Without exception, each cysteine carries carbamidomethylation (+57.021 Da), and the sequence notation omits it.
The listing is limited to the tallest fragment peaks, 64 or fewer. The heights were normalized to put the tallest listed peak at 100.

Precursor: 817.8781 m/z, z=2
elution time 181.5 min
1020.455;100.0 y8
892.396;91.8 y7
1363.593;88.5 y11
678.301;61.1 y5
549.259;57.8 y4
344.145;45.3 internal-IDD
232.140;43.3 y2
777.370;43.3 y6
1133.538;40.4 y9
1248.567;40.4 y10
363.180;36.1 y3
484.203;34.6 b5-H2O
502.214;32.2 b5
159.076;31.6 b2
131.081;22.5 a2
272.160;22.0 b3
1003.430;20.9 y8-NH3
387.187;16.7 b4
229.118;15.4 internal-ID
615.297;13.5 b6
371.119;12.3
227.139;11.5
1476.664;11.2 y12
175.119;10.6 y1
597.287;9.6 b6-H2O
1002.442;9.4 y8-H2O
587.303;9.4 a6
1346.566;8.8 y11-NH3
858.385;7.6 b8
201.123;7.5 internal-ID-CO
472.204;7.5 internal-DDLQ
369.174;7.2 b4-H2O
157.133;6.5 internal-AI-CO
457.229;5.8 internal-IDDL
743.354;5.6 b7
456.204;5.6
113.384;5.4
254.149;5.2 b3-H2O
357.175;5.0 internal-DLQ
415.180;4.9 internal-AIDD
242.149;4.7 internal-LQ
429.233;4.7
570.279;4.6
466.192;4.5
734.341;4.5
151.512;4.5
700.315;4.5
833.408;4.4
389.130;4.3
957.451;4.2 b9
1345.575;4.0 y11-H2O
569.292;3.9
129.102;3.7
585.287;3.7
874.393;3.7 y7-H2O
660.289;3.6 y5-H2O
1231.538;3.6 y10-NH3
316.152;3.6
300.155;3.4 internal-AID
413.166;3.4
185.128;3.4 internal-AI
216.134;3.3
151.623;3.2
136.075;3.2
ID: SAIDDLQDVEWMGR, confident
Precursor mass error: +0.6 ppm
Explained intensity: 91%
Cleavages seen: 12 of 13
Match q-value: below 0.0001

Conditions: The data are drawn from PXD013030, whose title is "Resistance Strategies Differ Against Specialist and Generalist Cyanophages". Conditions of this sample: organism: Synechococcus; treatment: cyanophage infection. Digestion: trypsin. MS/MS on Q Exactive, fragmentation by HCD.